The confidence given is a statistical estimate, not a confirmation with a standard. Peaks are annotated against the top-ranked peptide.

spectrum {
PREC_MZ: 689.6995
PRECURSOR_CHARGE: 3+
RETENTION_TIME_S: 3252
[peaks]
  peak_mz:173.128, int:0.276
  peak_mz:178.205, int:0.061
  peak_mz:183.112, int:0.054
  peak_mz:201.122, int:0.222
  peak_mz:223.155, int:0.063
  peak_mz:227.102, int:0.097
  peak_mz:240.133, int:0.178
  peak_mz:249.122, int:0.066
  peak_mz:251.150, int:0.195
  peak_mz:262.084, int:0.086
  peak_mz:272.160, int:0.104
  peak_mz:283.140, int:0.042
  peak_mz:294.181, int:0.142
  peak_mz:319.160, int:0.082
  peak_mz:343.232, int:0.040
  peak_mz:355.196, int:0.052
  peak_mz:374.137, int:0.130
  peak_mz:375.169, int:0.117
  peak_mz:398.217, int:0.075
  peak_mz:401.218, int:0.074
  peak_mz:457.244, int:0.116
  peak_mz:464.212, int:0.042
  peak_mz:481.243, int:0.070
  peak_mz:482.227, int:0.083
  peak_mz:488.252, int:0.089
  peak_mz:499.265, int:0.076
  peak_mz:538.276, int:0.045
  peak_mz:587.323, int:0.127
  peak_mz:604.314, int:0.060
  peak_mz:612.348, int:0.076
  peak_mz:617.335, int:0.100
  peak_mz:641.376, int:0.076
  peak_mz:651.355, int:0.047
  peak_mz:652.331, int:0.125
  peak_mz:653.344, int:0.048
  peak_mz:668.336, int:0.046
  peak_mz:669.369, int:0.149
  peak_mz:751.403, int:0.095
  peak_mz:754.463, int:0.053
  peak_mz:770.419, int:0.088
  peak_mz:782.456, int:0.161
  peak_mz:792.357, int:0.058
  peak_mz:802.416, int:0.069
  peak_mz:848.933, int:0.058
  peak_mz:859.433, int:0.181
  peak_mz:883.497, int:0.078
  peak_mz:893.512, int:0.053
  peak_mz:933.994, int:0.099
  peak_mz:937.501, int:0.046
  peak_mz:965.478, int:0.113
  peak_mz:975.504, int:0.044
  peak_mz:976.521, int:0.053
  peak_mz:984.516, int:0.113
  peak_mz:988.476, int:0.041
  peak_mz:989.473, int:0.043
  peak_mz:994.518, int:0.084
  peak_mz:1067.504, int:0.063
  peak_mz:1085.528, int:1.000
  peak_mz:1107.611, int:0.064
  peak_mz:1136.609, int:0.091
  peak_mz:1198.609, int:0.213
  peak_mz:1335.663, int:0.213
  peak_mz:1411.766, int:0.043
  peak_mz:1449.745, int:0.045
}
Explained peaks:
m/z 294.181: y2 +FK
m/z 457.244: y3 +Y
m/z 604.314: y4 +F
m/z 802.416: y6 +PT
m/z 859.433: y7 +G
m/z 988.476: y8 +E
m/z 1085.528: y9 +P
m/z 1198.609: y10 +L
m/z 1335.663: y11 +H
m/z 668.336: y11 2+
m/z 848.933: y14 2+ +TFI
m/z 933.994: y16 2+ +GL
m/z 984.516: y17 2+ +T
m/z 201.122: b2 +VT
m/z 1067.504: y9-H2O
m/z 975.504: y17-H2O 2+
m/z 183.112: b2-H2O
m/z 240.133: b3-H2O
m/z 173.128: a2
m/z 223.155: int. IH-CO
m/z 227.102: int. PE
m/z 249.122: int. TF
m/z 251.150: int. IH
m/z 272.160: int. TGL
m/z 398.217: int. FIH
m/z 482.227: int. PEGPT
m/z 499.265: int. TFIH
m/z 989.473: y8 M+1
Leading candidate: VTGLTFIHLPEGPTFYFK, probability 90%
Molecular formula: C102H147N21O25 | Monoisotopic mass: 2066.0877 Da | Protein match: Ribosome production factor 1 (RPF1, P38805) | Protein positions: 157-174 | Species: Saccharomyces cerevisiae | Precursor neutral mass: 2066.077 Da | Order not shown by the fragments: G3-L4, T5-I7, P13-T14, F17-K18

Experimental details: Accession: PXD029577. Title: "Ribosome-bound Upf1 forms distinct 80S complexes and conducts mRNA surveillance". The sample was sourced from Saccharomyces cerevisiae. Conditions of this sample: method: Orbitrap Fusion Lumos, C-terminal FLAG tag dataset. Proteolysis was carried out with trypsin.